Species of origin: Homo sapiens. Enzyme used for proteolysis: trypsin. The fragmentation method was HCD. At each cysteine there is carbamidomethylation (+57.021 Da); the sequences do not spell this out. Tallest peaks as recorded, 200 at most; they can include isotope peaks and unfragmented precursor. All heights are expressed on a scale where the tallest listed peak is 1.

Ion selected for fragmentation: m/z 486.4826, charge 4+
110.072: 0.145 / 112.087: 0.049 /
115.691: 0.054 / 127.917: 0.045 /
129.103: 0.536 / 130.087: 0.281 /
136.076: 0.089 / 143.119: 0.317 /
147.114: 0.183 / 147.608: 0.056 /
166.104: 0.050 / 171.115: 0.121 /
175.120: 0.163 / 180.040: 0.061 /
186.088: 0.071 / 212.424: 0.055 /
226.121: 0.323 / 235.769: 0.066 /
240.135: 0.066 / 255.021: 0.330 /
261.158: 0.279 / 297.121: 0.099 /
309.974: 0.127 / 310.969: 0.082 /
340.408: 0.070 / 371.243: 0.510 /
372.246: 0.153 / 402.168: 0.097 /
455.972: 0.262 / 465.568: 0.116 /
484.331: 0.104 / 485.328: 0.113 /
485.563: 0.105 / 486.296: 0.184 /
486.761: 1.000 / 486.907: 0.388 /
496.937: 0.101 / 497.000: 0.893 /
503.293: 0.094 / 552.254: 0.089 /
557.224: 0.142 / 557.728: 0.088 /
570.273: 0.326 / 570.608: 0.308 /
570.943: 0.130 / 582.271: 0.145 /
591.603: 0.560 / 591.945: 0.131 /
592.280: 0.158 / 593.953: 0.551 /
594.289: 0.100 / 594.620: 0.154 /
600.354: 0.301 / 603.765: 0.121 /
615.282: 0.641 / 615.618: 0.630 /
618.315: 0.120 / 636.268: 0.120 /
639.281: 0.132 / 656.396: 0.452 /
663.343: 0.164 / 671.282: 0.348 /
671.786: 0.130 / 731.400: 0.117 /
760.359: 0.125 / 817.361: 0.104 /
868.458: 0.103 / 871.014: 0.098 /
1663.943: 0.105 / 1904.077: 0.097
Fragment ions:
m/z 147.114: y1
m/z 261.158: y2
m/z 503.293: y4
m/z 618.315: y5
m/z 731.400: y6
m/z 868.458: y7
m/z 591.603: y14+++
m/z 615.282: y15+++
m/z 171.115: b2
m/z 129.103: y1-H2O
m/z 130.087: y1-NH3
m/z 143.119: a2
m/z 110.072: immonium H
m/z 112.087: immonium R-NH3
m/z 615.618: y15+++ 13C
Peptide call: VANDRDQEM[Oxidation]HIDLENK
Conf.: 0.90
Also possible: -
Molecular formula: C78H127N25O31S; Theoretical neutral mass: 1941.8851 Da; Precursor error: +8.3 ppm; Species: Homo sapiens; Measured neutral mass: 1941.901 Da